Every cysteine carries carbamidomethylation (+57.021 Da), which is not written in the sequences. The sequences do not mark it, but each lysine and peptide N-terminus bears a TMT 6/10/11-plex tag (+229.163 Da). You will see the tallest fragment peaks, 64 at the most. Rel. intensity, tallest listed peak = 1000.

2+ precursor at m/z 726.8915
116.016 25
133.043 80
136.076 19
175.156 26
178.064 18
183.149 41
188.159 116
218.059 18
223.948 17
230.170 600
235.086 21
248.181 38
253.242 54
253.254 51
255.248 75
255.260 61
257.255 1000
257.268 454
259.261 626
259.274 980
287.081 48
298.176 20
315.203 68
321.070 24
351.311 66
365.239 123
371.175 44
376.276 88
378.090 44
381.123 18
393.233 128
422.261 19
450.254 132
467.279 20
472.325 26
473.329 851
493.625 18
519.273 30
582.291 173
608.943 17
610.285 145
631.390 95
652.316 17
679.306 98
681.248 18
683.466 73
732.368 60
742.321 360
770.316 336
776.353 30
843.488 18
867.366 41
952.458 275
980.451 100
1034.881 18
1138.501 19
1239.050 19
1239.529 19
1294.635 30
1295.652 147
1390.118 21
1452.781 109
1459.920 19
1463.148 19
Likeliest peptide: YGCCPIPK
Conf.: 50%
Could also be: YGCCPLPK (50%)
Neutral mass: 1451.768 Da
Ions assigned (top candidate):
473.329 → y2
230.170 → intact tag
742.321 → a4
770.316 → b4
952.458 → a6
582.291 → a3
610.285 → b3
450.254 → b2
393.233 → b1
365.239 → a1
1452.781 → p
980.451 → b6
376.276 → y1
133.043 → immonium C(cam)
683.466 → y4
371.175 → int(CPI)
378.090 → int(GCC)
867.366 → b5
136.076 → immonium Y
422.261 → a2
843.488 → y5

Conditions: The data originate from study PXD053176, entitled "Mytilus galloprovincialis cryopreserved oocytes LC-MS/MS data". Species: Mytilus galloprovincialis. Conditions of this sample: material: oocytes; multiplexed conditions: seawater control, DMSO 1.5 M, ethylene glycol 1.5 M, each cryoprotectant with flash freezing or monitored slow freezing; fraction: 6. Digested with trypsin. The mass spectrometer used for acquisition was LTQ Orbitrap Elite.